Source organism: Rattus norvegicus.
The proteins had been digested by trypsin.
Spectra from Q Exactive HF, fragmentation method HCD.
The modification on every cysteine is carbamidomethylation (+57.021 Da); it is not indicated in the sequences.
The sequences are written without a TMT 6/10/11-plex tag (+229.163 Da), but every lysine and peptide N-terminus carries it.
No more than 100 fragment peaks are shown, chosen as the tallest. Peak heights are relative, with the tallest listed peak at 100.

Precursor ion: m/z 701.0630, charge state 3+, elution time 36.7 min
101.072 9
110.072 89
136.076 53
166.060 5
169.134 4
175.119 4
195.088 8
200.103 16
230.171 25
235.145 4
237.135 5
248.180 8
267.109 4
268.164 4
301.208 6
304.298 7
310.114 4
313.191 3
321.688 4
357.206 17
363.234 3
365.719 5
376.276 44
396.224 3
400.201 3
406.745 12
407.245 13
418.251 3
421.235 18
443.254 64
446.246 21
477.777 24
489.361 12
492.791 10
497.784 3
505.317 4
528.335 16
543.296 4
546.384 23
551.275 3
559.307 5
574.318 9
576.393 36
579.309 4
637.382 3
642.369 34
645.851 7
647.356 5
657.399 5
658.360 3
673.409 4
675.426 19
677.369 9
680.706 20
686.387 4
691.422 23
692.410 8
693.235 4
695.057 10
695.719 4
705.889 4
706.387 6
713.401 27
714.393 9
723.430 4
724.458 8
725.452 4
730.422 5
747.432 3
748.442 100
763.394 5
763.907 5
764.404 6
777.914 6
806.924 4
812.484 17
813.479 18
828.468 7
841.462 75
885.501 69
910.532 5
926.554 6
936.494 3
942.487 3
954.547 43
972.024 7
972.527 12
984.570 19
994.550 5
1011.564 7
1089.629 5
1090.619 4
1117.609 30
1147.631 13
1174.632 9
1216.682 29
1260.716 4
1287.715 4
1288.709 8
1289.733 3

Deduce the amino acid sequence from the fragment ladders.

The uncharged mass of the precursor at m/z 701.0630 (3+) is 2100.167 Da.

The y ladder begins at 19.018 (water plus a proton) and is read from the C-terminus:
y1 376.276: +357.258 = K(+229.16)
y2 489.361: +113.085 = L/I
y3 576.393: +87.032 = S
y4 691.422: +115.029 = D
y5 748.442: +57.020 = G
y6 885.501: +137.059 = H
y7 984.570: +99.069 = V
y8 1147.631: +163.061 = Y
y9 1260.716: +113.085 = L/I
The gap from the last y ion to the whole peptide (MH+) is 840.46, which corresponds to a gap that this step does not resolve

The b ions, taken from the N-terminus, build up from a proton (1.007):
b2 446.246: +445.239 = possibly D + T, or E + S, after taking off the terminal +229.16
b3 543.296: +97.050 = P
b4 642.369: +99.073 = V
b5 713.401: +71.032 = A
b6 841.462: +128.061 = Q
b7 954.547: +113.085 = L/I
b8 1117.609: +163.062 = Y
b9 1216.682: +99.073 = V

So far the sequence reads <445.239>PVAQLYVHGDSLK, with masses in place of the unread parts. Any L could be I.

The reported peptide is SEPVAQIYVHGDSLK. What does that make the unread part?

445.239 Da is [TMT6plex]-SE, whose residues add up to 445.238.
Whole peptide: calculated 2100.162 Da, measured 2100.167.

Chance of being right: 99%
Explained peaks:
748.442 y5
110.072 immonium H
841.462 b6
885.501 y6
443.254 y6++
136.076 immonium Y
376.276 y1
954.547 b7
576.393 y3
642.369 b4
1117.609 b8
1216.682 b9
713.401 b5
230.171 intact tag
691.422 y4
446.246 b2
984.570 y7
200.103 int(AQ)
1147.631 y8
489.361 y2
492.791 y7++
695.057 precursor-H2O+++
574.318 y8++
101.072 immonium Q
677.369 b10++
195.088 int(HG)
828.468 y13++
706.387 b11++ isotope
926.554 a7
237.135 int(VH)
365.719 y5-H2O++
763.394 b12++
543.296 b3
806.924 b13++
310.114 int(HGD)
686.387 y10-NH3++
673.409 y4-H2O
1260.716 y9
705.889 b11++
268.164 int(PVA)
418.251 a2
396.224 int(PVAQ)
400.201 int(YVH)
Apparently also in the isolation window: AVQPVGETYIHEGLK/3 at m/z 700.40, with b3 528.335, y3 546.384, y4 675.426, b5 724.458, y5 812.484, b8 1011.564, b9 1174.632, b10 1287.715